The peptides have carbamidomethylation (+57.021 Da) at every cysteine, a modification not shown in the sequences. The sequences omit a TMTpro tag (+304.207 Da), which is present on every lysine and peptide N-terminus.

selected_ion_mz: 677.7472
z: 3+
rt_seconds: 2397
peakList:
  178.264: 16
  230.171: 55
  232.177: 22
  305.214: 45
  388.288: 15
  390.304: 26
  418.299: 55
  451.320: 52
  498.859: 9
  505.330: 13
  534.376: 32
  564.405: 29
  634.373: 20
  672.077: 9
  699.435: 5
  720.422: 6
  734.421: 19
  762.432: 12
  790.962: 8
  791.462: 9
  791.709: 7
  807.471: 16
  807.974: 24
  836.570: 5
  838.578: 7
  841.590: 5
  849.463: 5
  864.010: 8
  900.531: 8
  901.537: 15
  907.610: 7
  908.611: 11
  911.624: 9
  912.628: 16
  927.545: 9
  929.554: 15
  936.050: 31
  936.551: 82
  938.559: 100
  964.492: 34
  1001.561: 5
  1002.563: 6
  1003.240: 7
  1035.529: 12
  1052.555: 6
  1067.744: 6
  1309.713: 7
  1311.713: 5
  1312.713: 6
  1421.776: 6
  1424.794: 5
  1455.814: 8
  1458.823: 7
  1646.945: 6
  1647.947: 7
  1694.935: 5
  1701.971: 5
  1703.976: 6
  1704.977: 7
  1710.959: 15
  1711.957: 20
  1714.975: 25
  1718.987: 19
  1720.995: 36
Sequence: ISEQSDAKLK
Confidence: confident, 99%
Alternatives: none close
Mods: only the fixed ones
Elemental formula: C71[13C]21H158N16[15N]6O27
Monoisotopic mass: 2030.2193 Da
Mass error: +0.2 ppm
Share of listed intensity explained: 40%
Protein: ATP synthase F(1) complex subunit alpha, mitochondrial (Atp5f1a, Q03265)
Residues: 532-541
Peak assignments: {"cleaved tag": 305.21, "a1": 390.30, "b1": 418.30, "y1": 451.32, "y3 2+": 498.86, "b2": 505.33, "y4 2+": 534.38, "y2": 564.41, "b3": 634.37, "prec-NH3 3+": 672.08, "y7 2+": 699.44, "b8 2+": 734.42, "b4": 762.43, "b9 2+": 790.96, "b9 2+ isotope": 791.46, "y9 2+": 807.47, "y9 2+ isotope": 807.97, "b5": 849.46, "b6": 964.49, "b7": 1035.53, "y4": 1067.74}

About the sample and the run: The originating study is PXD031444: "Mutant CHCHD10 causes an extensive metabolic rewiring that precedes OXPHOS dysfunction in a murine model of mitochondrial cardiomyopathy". Sample origin: Mus musculus. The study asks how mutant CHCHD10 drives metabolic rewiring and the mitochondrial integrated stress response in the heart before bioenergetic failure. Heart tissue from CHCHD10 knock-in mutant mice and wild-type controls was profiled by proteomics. The peptides result from digestion with trypsin. Fragmentation: HCD; instrument: Orbitrap Fusion Lumos.